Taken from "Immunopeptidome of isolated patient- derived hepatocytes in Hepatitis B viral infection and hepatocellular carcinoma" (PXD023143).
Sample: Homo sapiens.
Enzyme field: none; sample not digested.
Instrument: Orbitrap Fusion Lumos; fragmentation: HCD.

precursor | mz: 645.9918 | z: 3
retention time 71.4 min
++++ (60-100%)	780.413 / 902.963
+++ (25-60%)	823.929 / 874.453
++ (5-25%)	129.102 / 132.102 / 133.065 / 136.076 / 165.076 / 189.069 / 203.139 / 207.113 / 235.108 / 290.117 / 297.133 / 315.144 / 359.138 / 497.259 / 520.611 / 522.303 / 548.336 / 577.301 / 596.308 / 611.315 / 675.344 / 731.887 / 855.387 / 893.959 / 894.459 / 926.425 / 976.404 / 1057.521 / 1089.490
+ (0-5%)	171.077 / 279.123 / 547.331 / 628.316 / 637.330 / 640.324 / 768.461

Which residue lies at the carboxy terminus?
Phenylalanine (F)

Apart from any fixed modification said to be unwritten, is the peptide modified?
No, nothing to report.

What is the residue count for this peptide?
17 residues.

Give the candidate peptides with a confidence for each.
1. MGTSPLQIDRAEDRSIF: high

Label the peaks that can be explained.
189.069 -> b2; 290.117 -> b3; 359.138 -> b4-H2O; 497.259 -> y8++; 522.303 -> y4; 611.315 -> y10++; 637.330 -> y5; 675.344 -> y11++; 731.887 -> y12++; 780.413 -> y13++; 823.929 -> y14++; 874.453 -> y15++; 893.959 -> y16-H2O++; 894.459 -> y16-NH3++; 902.963 -> y16++; 926.425 -> b9-NH3

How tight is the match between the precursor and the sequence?
Theoretical m/z = 645.9913, thus error = +0.8 ppm.

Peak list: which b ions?
b2 and b3.

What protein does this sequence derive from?
Carbamoyl-phosphate synthase [ammonia], mitochondrial (CPS1, P31327), residues 1076 to 1092.

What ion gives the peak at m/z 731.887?
For m/z 731.887, the assignment is y12++: the last 12 residues (LQIDRAEDRSIF), charge 2+.